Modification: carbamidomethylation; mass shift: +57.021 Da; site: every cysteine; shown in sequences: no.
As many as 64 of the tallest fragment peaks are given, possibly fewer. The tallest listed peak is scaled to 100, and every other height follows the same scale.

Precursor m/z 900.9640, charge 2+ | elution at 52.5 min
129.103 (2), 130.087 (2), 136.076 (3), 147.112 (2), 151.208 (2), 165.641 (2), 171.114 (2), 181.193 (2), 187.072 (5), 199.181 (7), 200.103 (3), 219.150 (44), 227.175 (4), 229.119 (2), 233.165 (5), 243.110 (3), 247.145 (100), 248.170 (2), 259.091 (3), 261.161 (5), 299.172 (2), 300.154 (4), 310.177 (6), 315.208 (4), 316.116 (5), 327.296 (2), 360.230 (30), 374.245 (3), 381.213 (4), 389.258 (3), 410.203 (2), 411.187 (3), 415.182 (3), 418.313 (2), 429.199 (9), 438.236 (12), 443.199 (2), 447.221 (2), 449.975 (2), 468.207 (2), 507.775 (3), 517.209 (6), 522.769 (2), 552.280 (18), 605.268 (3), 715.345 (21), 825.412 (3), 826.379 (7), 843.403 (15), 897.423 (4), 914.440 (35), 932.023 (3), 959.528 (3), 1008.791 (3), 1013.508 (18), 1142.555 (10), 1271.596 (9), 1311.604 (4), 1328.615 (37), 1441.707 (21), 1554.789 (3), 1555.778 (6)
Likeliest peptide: VFILGEEVAQYNGAYK [0.99]
Modified residues: none | Monoisotopic mass: 1799.9094 Da | Explained intensity: 87% | Bond coverage: 14 of 15 | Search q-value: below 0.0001 | Order not shown by the fragments: V1-F2
Fragment matches:
129.103 y1-18
130.087 y1-17
136.076 imm Y
147.112 y1
171.114 int. LG
187.072 int. GE
199.181 int. IL-28
200.103 int. AQ
219.150 a2
227.175 int. IL
229.119 int. EV
233.165 int. FI-28
243.110 int. NGA
247.145 b2
259.091 int. EE
261.161 int. FI
299.172 int. VAQ
300.154 int. LGE
310.177 y2
316.116 int. GEE
360.230 b3
374.245 int. FIL
381.213 y3
415.182 int. GEEV
429.199 int. LGEE
438.236 y4
552.280 y5
715.345 y6
826.379 y7-17
843.403 y7
914.440 y8
1013.508 y9
1142.555 y10
1271.596 y11
1328.615 y12
1441.707 y13
1554.789 y14

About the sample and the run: The sample was taken from Fusarium graminearum. Conditions of this sample: extract: stress granule-enriched fraction. Proteins were subjected to digestion with trypsin. What were the spectra measured on? Q Exactive.